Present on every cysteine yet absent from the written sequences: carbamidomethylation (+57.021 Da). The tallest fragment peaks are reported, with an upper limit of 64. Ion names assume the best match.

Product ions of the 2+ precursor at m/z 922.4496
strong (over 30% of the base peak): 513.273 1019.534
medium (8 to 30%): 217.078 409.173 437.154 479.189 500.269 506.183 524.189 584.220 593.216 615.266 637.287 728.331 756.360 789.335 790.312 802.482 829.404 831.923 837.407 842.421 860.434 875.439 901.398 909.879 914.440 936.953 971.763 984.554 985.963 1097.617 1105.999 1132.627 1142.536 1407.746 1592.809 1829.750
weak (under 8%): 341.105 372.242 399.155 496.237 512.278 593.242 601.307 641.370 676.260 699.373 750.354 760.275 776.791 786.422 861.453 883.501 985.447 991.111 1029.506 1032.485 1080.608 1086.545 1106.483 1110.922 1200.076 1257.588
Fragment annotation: b2 at 217.08 | b5-H2O at 506.18 | b5 at 524.19 | b6-H2O at 593.22 | y7 at 802.48 | y9 at 1019.53 | y10 at 1132.63 | y13 at 1407.75
Peptide candidates:
- ESGYSSTIGCFLGLQPK (fairly high)
Molecular formula: C81H126N20O27S
Calculated monoisotopic mass: 1842.8822 Da
Matched intensity: 25%
Cleavages seen: 6 of 16
Protein match: Bestrophin-1 (Best1, O88870)
Neutral mass: 1842.885 Da
Order taken from the database: E1-S2, G3-Y4, S6-T7, G9-C10, F11-K17

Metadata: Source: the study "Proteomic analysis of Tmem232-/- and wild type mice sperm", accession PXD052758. Source species: Mus musculus. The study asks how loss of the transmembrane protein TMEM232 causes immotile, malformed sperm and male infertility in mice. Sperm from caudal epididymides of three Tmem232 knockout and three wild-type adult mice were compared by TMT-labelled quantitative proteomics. Conditions of this sample: material: sperm from caudal epididymis; time: 8 weeks old; multiplexed genotypes: Tmem232 knockout and wild type. Peptides were produced with trypsin as the protease. These spectra were measured on timsTOF Pro. Processing: isotope clusters collapsed and converted to charge 1; other peaks left as measured.